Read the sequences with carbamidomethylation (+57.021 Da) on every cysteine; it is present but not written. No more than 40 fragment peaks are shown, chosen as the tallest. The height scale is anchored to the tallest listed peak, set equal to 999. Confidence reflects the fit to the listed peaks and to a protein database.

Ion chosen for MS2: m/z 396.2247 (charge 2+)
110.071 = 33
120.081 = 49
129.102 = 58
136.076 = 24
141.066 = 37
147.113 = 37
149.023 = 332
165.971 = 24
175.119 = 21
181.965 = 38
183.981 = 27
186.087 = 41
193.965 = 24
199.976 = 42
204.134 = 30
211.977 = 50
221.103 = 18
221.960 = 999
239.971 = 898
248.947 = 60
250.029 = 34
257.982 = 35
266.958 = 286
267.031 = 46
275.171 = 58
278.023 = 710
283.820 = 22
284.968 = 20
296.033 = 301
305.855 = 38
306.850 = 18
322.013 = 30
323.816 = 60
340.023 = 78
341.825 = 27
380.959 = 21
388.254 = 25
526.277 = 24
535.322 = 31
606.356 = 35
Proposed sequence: GGAAFIAGK
Assignment confidence: strong
PTMs: none
Elemental formula: C36H58N10O10
Precursor neutral mass: 790.435 Da
Order not fixed by the main ion series: G1-A3
Fragment ions: 120.081 immonium F, 129.102 y1-18, 147.113 y1, 186.087 b3, 204.134 y2, 275.171 y3, 388.254 y4, 535.322 y5, 606.356 y6

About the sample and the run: Digestion enzyme: trypsin. Instrument and fragmentation method: Q Exactive, HCD.